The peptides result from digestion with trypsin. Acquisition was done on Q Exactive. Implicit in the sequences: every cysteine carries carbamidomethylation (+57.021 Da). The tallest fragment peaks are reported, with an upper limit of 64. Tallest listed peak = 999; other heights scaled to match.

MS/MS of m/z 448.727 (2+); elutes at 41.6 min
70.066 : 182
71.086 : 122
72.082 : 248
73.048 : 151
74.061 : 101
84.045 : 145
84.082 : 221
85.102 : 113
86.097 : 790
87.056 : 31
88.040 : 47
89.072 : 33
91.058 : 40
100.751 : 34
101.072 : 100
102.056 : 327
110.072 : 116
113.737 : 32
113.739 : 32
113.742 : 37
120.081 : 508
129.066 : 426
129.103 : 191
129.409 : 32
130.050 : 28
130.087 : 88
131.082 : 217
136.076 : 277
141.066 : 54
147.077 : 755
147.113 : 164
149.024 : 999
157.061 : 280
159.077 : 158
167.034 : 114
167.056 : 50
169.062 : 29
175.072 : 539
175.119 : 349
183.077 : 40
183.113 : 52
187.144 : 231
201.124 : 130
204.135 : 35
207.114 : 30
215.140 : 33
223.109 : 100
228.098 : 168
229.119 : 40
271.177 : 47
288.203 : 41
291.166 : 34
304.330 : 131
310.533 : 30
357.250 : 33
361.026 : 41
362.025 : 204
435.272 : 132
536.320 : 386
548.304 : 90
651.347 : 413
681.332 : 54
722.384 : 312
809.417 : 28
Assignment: SSADTFIR
Chance of being right: 0.50
Competing matches: SSADTFLR 0.50
I/L variants: identical fragment masses.
Assigned peaks, assuming the first: {"y1": 175.119, "y2": 288.203, "y3": 435.272, "y4": 536.320, "y5": 651.347, "y6": 722.384, "y7": 809.417, "b2": 175.072, "y2-NH3": 271.177, "b2-H2O": 157.061, "b3-H2O": 228.098, "a2": 147.077, "SA-CO internal": 131.082, "SA-H2O internal": 141.066, "SA internal": 159.077, "imm T": 74.061, "imm L/I": 86.097, "imm D": 88.040, "imm F": 120.081}